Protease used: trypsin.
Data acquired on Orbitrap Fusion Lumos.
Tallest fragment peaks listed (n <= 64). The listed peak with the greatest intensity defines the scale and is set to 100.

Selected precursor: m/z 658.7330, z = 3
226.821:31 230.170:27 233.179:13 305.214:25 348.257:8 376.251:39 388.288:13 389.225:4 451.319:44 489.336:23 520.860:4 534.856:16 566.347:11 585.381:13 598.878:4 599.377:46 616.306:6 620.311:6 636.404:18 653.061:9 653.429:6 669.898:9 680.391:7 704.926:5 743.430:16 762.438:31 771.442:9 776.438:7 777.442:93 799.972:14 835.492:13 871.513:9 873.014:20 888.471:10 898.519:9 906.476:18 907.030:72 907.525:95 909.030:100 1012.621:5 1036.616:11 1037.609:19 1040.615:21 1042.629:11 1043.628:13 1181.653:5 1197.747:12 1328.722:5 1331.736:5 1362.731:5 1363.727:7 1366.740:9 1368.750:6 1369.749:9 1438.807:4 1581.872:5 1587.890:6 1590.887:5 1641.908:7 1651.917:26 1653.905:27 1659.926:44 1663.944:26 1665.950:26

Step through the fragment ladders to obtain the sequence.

Taking the precursor at m/z 658.7330 with its charge of 3+, we get a neutral mass of 1973.177 Da.

Stepping through the y ions from the C-terminus, beginning from water plus a proton (19.018):
y1 451.319: +432.301 = K(+304.21)
y2 566.347: +115.028 = D
y3 680.391: +114.044 = N
y4 777.442: +97.051 = P
y5 906.476: +129.034 = E
The gap from the last y ion to the whole peptide (MH+) is 1067.71, which corresponds to residues not identified by this step

The b ions, taken from the N-terminus, build up from a proton (1.007):
b1 376.251: +375.244 = A with the terminal +304.21
b2 489.336: +113.085 = L/I
b3 636.404: +147.068 = F
b5 1197.747: +561.343 = a gap, perhaps E + K(+304.21)

From b 636.404, y 906.476 and the neutral mass: 432.31 = K(+304.21)

Result: (tmtpro)-ALFK(tmtpro)EPNDK(tmtpro), 1973.177 Da (calculated). Note that the steps do not separate L from I.

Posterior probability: 99%
What each peak is: 777.442: y4 | 599.377: b5^2 | 451.319: y1 | 376.251: b1 | 762.438: b8^2 | 305.214: whole tag | 489.336: b2 | 636.404: b3 | 906.476: y5 | 743.430: y7^2 | 534.856: b4^2 | 799.972: y8^2 | 1197.747: b5 | 566.347: y2 | 888.471: y5-H2O | 653.061: prec-NH3^3 | 669.898: y6^2 | 348.257: a1 | 680.391: y3 | 704.926: b7^2 | 389.225: y4^2